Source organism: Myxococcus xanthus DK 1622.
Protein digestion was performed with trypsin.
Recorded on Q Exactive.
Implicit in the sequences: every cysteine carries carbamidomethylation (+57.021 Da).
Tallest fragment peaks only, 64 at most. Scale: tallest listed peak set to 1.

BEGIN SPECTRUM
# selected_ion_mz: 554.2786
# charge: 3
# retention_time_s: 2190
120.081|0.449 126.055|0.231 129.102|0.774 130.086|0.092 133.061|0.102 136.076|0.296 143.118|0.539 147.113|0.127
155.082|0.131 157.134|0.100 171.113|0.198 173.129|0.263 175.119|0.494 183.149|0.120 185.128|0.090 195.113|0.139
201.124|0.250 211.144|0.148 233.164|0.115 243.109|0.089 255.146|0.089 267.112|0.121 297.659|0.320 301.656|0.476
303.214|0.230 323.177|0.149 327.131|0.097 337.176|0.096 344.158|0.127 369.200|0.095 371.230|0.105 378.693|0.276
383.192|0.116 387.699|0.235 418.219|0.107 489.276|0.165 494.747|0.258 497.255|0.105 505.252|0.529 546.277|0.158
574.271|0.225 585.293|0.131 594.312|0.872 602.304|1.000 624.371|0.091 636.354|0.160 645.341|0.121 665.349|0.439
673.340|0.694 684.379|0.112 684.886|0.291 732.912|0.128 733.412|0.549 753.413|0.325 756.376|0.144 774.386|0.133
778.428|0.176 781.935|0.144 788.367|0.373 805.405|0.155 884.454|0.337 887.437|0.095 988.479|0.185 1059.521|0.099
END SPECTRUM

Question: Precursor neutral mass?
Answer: Multiplying (m/z − 1.00728) by 3 gives a neutral mass of 1659.814 Da.

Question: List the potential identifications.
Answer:
1. GLEHHVTVDAPSGWR	99%

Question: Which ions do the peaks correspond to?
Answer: y5 602.304; b6 673.340; a2 143.118; y4 505.252; y1 175.119; y5++ 301.656; y7 788.367; b7-H2O++ 378.693; b9++ 494.747; b7++ 387.699; b5 574.271; b2 171.113; b9 988.479; a5 546.277; b7-H2O 756.376; b7 774.386; int(VDAP) 383.192; y3 418.219; b10 1059.521; b6++ 337.176; y8 887.437

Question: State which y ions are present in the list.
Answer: y1, y3, y4, y5, y7 and y8.

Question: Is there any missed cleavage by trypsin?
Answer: It has none.

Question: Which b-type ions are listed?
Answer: b2, b5, b6, b7, b9 and b10.